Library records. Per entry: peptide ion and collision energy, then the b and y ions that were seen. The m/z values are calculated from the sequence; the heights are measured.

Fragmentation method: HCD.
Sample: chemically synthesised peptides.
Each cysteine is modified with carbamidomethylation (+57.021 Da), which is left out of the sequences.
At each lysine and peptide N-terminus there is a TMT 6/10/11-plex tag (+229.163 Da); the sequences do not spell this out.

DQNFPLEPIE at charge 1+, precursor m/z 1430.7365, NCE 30
(1283.683 13) b9
(1170.599 4) b8
(1073.547 100) b7
(944.504 21) b6
(844.445 4) y7
(831.420 6) b5
(734.367 72) b4
(697.377 9) y6
(587.299 19) b3
(487.240 3) y4
(473.256 6) b2
(358.197 7) y3
(345.197 6) b1

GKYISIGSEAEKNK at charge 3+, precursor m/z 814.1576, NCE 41
(1520.868 12) y10
(1320.752 21) y8
(1264.767 14) b8
(1120.713 16) b6
(1047.656 10) y5
(1033.099 18) b13++
(1007.629 42) b5
(976.077 22) b12++
(920.597 41) b4
(847.577 31) y3
(817.480 14) y11++
(807.513 59) b3
(697.408 16) b9++
(660.880 19) y8++
(644.450 41) b2
(632.887 16) b8++
(632.369 11) y7++
(589.371 28) b7++
(524.332 52) y5++
(504.318 69) b5++
(490.319 67) y2
(488.813 11) y4++
(460.802 27) b4++
(424.292 33) y3++
(404.260 30) b3++
(376.276 100) y1
(287.192 21) b1

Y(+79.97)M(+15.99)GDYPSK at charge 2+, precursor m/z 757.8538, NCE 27
(1139.432 2) b7
(1042.508 2) y7
(955.347 15) b5
(895.472 3) y6
(838.451 2) y5
(792.284 83) b4
(723.424 100) y4
(677.257 2) b3
(620.235 3) b2
(560.361 36) y3
(473.200 8) b1
(463.308 2) y2
(376.276 8) y1

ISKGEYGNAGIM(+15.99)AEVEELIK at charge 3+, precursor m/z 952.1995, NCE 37
(1435.795 5) b10
(1378.773 4) b9
(1307.736 7) b8
(1306.713 3) y9
(1193.693 3) b7
(1159.677 12) y8
(1136.672 3) b6
(1088.640 13) y7
(998.035 3) b15++
(973.608 7) b5
(959.597 23) y6
(948.500 15) b14++
(883.979 7) b13++
(860.529 35) y5
(848.461 22) b12++
(844.566 3) b4
(831.453 2) y13++
(787.544 4) b3
(774.943 56) b11++
(774.431 8) y12++
(731.486 31) y4
(718.401 100) b10++
(710.402 6) y10++
(689.890 35) b9++
(654.372 43) b8++
(653.860 6) y9++
(602.444 29) y3
(597.350 8) b7++
(568.839 7) b6++
(489.360 39) y2
(487.308 18) b5++
(430.286 4) b2
(422.786 3) b4++
(394.276 5) b3++
(376.276 76) y1
(343.254 14) b1

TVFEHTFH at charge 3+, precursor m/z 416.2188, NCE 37
(706.397 32) b4
(670.294 2) y5
(577.355 39) b3
(546.290 1) b7++
(541.252 6) y4
(472.756 2) b6++
(430.286 100) b2
(422.232 14) b5++
(409.185 1) y6++
(404.193 18) y3
(331.218 75) b1
(303.145 25) y2
(271.130 12) y4++
(156.077 95) y1

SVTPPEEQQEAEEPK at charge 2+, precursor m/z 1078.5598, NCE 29
(1740.849 15) y13
(1683.791 41) b13
(1639.801 71) y12
(1554.749 14) b12
(1542.749 9) y11
(1425.706 7) b11
(1354.669 10) b10
(1316.653 8) y9
(1225.626 3) b9
(1187.611 9) y8
(1097.568 7) b8
(1059.552 5) y7
(969.509 13) b7
(931.493 3) y6
(870.928 15) y13++
(840.466 7) b6
(820.404 94) y12++
(802.451 12) y5
(731.414 8) y4
(602.371 18) y3
(517.318 100) b3
(473.328 79) y2
(416.271 24) b2
(376.276 2) y1
(317.202 8) b1

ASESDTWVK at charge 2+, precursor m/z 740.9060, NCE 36
(1180.605 29) y8
(1105.536 40) b8
(1093.573 10) y7
(1006.468 46) b7
(964.530 21) y6
(877.498 11) y5
(820.389 41) b6
(762.471 70) y4
(719.341 100) b5
(661.423 24) y3
(604.314 9) b4
(517.282 26) b3
(475.344 40) y2
(388.239 17) b2
(376.276 93) y1
(301.207 34) b1

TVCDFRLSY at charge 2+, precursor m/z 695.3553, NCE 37
(1059.493 7) y8
(960.424 6) y7
(852.412 11) b5
(800.394 3) y6
(705.344 100) b4
(685.367 92) y5
(604.818 5) b8++
(590.317 13) b3
(561.302 2) b7++
(538.298 4) y4
(504.760 14) b6++
(430.286 18) b2
(382.197 1) y3
(331.218 19) b1
(269.113 10) y2
(182.081 8) y1

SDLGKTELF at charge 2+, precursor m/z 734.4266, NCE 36
(1189.683 2) b7
(1151.651 8) y8
(1036.624 29) y7
(959.593 2) b5
(923.540 19) y6
(866.518 6) y5
(651.887 39) b8++
(602.335 10) b4
(595.345 100) b7++
(545.313 15) b3
(530.824 12) b6++
(480.300 15) b5++
(432.229 72) b2
(317.202 12) b1
(279.170 3) y2
(166.086 2) y1